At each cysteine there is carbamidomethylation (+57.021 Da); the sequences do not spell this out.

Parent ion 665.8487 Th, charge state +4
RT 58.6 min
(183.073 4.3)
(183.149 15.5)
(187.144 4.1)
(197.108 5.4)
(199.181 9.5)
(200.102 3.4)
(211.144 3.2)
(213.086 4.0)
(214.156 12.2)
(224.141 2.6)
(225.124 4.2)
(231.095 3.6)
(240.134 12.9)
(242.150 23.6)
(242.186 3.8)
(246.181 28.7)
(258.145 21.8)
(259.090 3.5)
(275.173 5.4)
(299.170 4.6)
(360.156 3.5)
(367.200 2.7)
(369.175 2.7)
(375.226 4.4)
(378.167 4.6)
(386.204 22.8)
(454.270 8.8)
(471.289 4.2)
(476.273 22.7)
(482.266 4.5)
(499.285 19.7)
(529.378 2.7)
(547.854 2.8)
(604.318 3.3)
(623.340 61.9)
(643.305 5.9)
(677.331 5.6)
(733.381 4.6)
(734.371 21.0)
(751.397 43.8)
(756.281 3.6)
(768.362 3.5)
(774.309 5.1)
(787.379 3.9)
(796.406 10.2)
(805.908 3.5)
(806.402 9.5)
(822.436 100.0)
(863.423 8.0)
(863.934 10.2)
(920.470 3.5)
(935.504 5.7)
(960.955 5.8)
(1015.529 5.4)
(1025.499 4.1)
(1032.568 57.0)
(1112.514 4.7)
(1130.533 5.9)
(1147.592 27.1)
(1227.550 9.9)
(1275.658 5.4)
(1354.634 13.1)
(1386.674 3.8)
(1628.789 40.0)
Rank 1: SGIQIIKEEEEEKDPIAQFTEVK - firm, 99%
Calculated mass: 2659.3592 Da; Error: +2.4 ppm; Explained intensity: 80%; Residues whose order the peaks leave open: S1-I3, I6-K7, E8-K13, V22-K23
Explained peaks: y2 at 246.181, y3 at 375.226, y4 at 476.273, y5 at 623.340, y6 at 751.397, y7 at 822.436, y8 at 935.504, y9 at 1032.568, y10 at 1147.592, y16^2 at 960.955, b3 at 258.145, b4 at 386.204, b5 at 499.285, b14 at 1628.789, b15^2 at 863.423, y6-18 at 733.381, y6-17 at 734.371, y6-18^2 at 367.200, y9-17 at 1015.529, b3-18 at 240.134, b4-17 at 369.175, b5-17 at 482.266, b14-18^2 at 805.908, b14-17^2 at 806.402, a5 at 471.289, int(PI-28) at 183.149, int(AQ) at 200.102, int(PI) at 211.144, int(DP) at 213.086, int(IQ-28) at 214.156, int(TE) at 231.095, int(IQ) at 242.150, int(IK) at 242.186, int(EE) at 259.090, int(GIQ) at 299.170, int(FTE-18) at 360.156, int(FTE) at 378.167

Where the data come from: Biological source: Sordaria macrospora. The protein sample was treated with trypsin for digestion.